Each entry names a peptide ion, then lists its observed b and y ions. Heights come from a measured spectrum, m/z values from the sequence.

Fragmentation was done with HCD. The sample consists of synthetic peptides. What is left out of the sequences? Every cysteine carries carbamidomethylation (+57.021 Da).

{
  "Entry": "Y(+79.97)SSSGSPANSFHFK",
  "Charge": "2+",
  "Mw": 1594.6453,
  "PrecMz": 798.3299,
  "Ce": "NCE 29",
  "moz": [147.113, 294.181, 331.069, 418.101, 431.240, 474.240, 517.756, 589.783, 633.299, 649.187, 665.341, 779.383, 947.473, 1034.505, 1091.527, 1178.559],
  "int": [6, 11, 16, 5, 11, 4, 6, 4, 13, 6, 5, 5, 100, 16, 27, 15],
  "label": ["y1", "y2", "b2", "b3", "y3", "y8²⁺", "y9²⁺", "y11²⁺", "y12²⁺", "b6", "y5", "y6", "y8", "y9", "y10", "y11"]
}

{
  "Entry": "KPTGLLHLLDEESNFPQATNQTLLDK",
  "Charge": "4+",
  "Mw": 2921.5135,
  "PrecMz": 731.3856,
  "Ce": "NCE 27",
  "moz": [147.113, 226.155, 262.140, 374.229, 375.224, 430.771, 487.313, 488.308, 502.275, 544.827, 565.630, 566.304, 589.356, 597.981, 609.348, 610.392, 614.830, 664.346, 673.869, 688.364, 717.385, 747.451, 774.407, 831.457, 847.941, 860.535, 896.467, 932.505, 960.497, 996.015, 1003.542, 1131.600, 1228.653],
  "int": [8, 3, 14, 2, 12, 5, 6, 6, 2, 8, 6, 3, 8, 2, 11, 5, 86, 5, 30, 8, 30, 3, 100, 20, 89, 2, 5, 33, 8, 2, 38, 11, 33],
  "label": ["y1", "b2", "y2", "b7²⁺", "y3", "b8²⁺", "b9²⁺", "y4", "y9²⁺", "b10²⁺", "b15³⁺", "y10²⁺", "y5", "b16³⁺", "b11²⁺", "b6", "y11²⁺", "b18³⁺", "b12²⁺", "y12²⁺", "b13²⁺", "b7", "b14²⁺", "y7", "b15²⁺", "b8", "b16²⁺", "y8", "b17²⁺", "b18²⁺", "y9", "y10", "y11"]
}

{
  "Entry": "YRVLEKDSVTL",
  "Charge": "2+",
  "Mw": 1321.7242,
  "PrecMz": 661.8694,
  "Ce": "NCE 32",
  "moz": [132.102, 233.150, 320.172, 395.235, 419.250, 452.748, 496.264, 502.287, 545.798, 596.322, 661.367, 662.372, 789.462, 791.415, 904.499, 991.521, 1003.567, 1090.589, 1191.637],
  "int": [6, 48, 10, 1, 5, 24, 29, 2, 17, 15, 46, 100, 22, 1, 32, 14, 2, 23, 1],
  "label": ["y1", "y2", "b2", "b6²⁺", "y4", "b7²⁺", "b8²⁺", "y9²⁺", "b9²⁺", "b10²⁺", "b5", "y6", "b6", "y7", "y8", "b8", "y9", "b9", "b10"]
}

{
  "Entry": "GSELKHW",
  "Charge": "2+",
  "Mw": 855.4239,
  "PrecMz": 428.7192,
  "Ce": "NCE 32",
  "moz": [145.061, 205.097, 274.103, 292.171, 342.156, 387.187, 400.208, 470.251, 583.335, 652.341, 712.378],
  "int": [28, 43, 19, 5, 100, 5, 29, 20, 37, 6, 19],
  "label": ["b2", "y1", "b3", "y4²⁺", "y2", "b4", "y6²⁺", "y3", "y4", "b6", "y5"]
}

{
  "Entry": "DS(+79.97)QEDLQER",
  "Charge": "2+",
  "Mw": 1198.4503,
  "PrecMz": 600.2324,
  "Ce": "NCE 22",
  "moz": [175.119, 283.033, 304.162, 411.091, 432.220, 459.220, 540.134, 545.304, 655.161, 660.331, 768.245, 789.374, 896.303, 917.432, 1025.346],
  "int": [22, 12, 45, 5, 72, 15, 19, 52, 14, 100, 4, 91, 6, 15, 4],
  "label": ["y1", "b2", "y2", "b3", "y3", "y7²⁺", "b4", "y4", "b5", "y5", "b6", "y6", "b7", "y7", "b8"]
}

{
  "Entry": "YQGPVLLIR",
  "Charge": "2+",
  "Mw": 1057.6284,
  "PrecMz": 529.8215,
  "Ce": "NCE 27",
  "moz": [175.119, 288.203, 292.129, 349.151, 355.750, 384.261, 401.287, 448.290, 514.371, 613.440, 710.492, 767.514, 895.572],
  "int": [3, 3, 44, 8, 4, 2, 6, 4, 6, 2, 13, 100, 3],
  "label": ["y1", "y2", "b2", "b3", "y6²⁺", "y7²⁺", "y3", "y8²⁺", "y4", "y5", "y6", "y7", "y8"]
}

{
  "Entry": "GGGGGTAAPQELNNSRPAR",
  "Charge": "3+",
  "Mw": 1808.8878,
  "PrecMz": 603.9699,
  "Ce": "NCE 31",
  "moz": [115.050, 172.072, 175.119, 229.093, 286.115, 343.209, 387.162, 458.199, 464.260, 528.781, 592.810, 641.337, 676.855, 712.374, 762.898, 791.408, 819.919, 848.430],
  "int": [2, 3, 1, 3, 3, 2, 1, 1, 3, 2, 2, 100, 44, 41, 14, 13, 5, 3],
  "label": ["b2", "b3", "y1", "b4", "b5", "y3", "b6", "b7", "y8²⁺", "y9²⁺", "y10²⁺", "y11²⁺", "y12²⁺", "y13²⁺", "y14²⁺", "y15²⁺", "y16²⁺", "y17²⁺"]
}

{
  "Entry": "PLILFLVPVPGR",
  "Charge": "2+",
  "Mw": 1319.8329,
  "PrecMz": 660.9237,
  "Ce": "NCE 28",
  "moz": [175.119, 211.144, 324.228, 329.193, 437.312, 525.314, 584.381, 624.383, 697.465, 737.467, 796.533, 884.535, 997.619, 1110.703, 1223.787],
  "int": [5, 67, 59, 11, 25, 100, 29, 46, 24, 57, 10, 69, 52, 24, 2],
  "label": ["y1", "b2", "b3", "y3", "b4", "y5", "b5", "y6", "b6", "y7", "b7", "y8", "y9", "y10", "y11"]
}

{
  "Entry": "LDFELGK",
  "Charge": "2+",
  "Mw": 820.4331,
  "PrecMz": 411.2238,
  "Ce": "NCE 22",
  "moz": [147.113, 204.134, 229.118, 297.168, 317.218, 376.187, 446.261, 505.229, 593.329, 708.356],
  "int": [2, 10, 45, 3, 13, 2, 11, 3, 100, 97],
  "label": ["y1", "y2", "b2", "y5²⁺", "y3", "b3", "y4", "b4", "y5", "y6"]
}

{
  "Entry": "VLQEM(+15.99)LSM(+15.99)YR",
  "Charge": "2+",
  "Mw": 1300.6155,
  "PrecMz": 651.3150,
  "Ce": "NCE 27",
  "moz": [175.119, 213.160, 338.182, 341.218, 416.688, 470.261, 481.210, 485.218, 545.239, 572.250, 601.781, 617.296, 685.334, 730.380, 832.369, 961.412, 964.448, 1089.470, 1127.511, 1202.554],
  "int": [15, 59, 28, 37, 9, 12, 5, 20, 96, 91, 56, 11, 52, 9, 47, 100, 2, 70, 1, 4],
  "label": ["y1", "b2", "y2", "b3", "y6²⁺", "b4", "y7²⁺", "y3", "y8²⁺", "y4", "y9²⁺", "b5", "y5", "b6", "y6", "y7", "b8", "y8", "b9", "y9"]
}

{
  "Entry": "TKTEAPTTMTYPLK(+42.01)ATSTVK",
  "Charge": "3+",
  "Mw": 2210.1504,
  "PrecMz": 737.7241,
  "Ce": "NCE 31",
  "moz": [147.113, 230.150, 246.181, 331.198, 347.229, 434.261, 445.271, 460.240, 493.798, 531.277, 531.760, 535.309, 575.329, 606.346, 628.330, 729.378, 776.451, 830.425, 889.535, 961.466, 986.588, 1062.514, 1149.651, 1225.577, 1250.699],
  "int": [9, 9, 3, 2, 3, 8, 3, 3, 66, 13, 3, 15, 9, 27, 3, 7, 29, 14, 16, 9, 100, 13, 12, 6, 7],
  "label": ["y1", "b2", "y2", "b3", "y3", "y4", "y8²⁺", "b4", "y9²⁺", "b5", "b10²⁺", "y5", "y10²⁺", "y6", "b6", "b7", "y7", "b8", "y8", "b9", "y9", "b10", "y10", "b11", "y11"]
}